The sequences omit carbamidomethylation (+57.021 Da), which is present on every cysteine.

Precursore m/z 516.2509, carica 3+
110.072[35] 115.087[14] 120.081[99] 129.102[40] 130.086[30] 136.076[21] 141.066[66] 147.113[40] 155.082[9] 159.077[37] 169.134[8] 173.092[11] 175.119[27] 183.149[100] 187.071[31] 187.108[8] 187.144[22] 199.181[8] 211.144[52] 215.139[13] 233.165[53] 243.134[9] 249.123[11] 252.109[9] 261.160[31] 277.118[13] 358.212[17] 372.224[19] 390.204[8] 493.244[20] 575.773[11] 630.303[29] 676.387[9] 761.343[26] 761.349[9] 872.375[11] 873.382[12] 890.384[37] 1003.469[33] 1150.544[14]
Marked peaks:
110.072 → immonium H
120.081 → immonium F
129.102 → y1-H2O
130.086 → y1-NH3
147.113 → y1
159.077 → a2
183.149 → internal PL-CO
187.071 → b2
211.144 → internal PL
215.139 → internal LE-CO
233.165 → internal LF-CO
243.134 → internal LE
252.109 → internal HN
261.160 → internal LF
358.212 → internal PLF
390.204 → internal FLE
493.244 → y4
575.773 → y9²⁺
630.303 → y5
761.343 → y6
872.375 → y7-H2O
873.382 → y7-H2O iso1
890.384 → y7
1003.469 → y8
1150.544 → y9
Top hit: ADPLFLEMHNTMK [very high]
Modifications: none
Molecular formula: C68H107N17O20S2
Calculated monoisotopic mass: 1545.7320 Da
Intensity explained: 76%
Backbone bonds with an ion: 8 of 12
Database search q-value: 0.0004

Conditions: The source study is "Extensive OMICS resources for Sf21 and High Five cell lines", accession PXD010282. The study's record names Spodoptera frugiperda and Trichoplusia ni. The sample: strain: Sf21; material: cells; extract: tryptic peptides, high pH reversed-phase prefractionated; method: MaxQuant Andromeda peak list, HCD FTMS. Protein cleavage by trypsin. Multiply charged fragments may be listed at their singly charged m/z, since the data were charge-deconvoluted.